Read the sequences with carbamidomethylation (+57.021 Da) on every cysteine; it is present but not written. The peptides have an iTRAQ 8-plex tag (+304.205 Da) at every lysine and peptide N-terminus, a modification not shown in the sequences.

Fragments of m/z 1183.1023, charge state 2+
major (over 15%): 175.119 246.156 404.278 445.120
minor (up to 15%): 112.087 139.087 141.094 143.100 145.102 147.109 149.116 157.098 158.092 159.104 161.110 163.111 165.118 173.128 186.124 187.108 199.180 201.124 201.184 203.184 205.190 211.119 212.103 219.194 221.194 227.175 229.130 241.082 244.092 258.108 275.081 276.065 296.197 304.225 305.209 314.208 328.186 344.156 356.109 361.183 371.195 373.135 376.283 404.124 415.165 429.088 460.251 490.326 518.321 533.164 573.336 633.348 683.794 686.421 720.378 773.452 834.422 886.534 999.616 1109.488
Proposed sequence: VNDSNCDQELLSLLVDAR (0.99)
PTMs: only the fixed ones
Formula: C91[13C]7H165N28[15N]O36S
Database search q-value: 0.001
Residues whose order the peaks leave open: C6-D7, Q8-E9
Peak annotations: 112.087 (imm R-NH3); 158.092 (y1-NH3); 173.128 (internal-LS-CO); 175.119 (y1); 199.180 (internal-LL-CO); 201.124 (internal-LS); 227.175 (internal-LL); 229.130 (y2-NH3); 244.092 (internal-DQ); 246.156 (y2); 258.108 (internal-QE); 275.081 (internal-NC); 276.065 (internal-CD); 296.197 (internal-LLS-H2O); 305.209 (cleaved tag); 314.208 (internal-LLS); 328.186 (internal-LVD); 344.156 (y3-NH3); 361.183 (y3); 371.195 (internal-QEL); 373.135 (internal-DQE); 376.283 (a1); 404.124 (internal-CDQ); 404.278 (b1); 460.251 (y4); 490.326 (a2); 518.321 (b2); 533.164 (internal-CDQE); 573.336 (y5); 633.348 (b3); 686.421 (y6); 720.378 (b4); 773.452 (y7); 834.422 (b5); 886.534 (y8); 999.616 (y9); 1109.488 (b7)

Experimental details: Sample origin: Rattus rattus. Recorded for this sample: material: INS-1E insulinoma cells; strain: INS-1E. Proteins were proteolysed with trypsin. Note that the data were acquired on LTQ Orbitrap Velos with HCD fragmentation.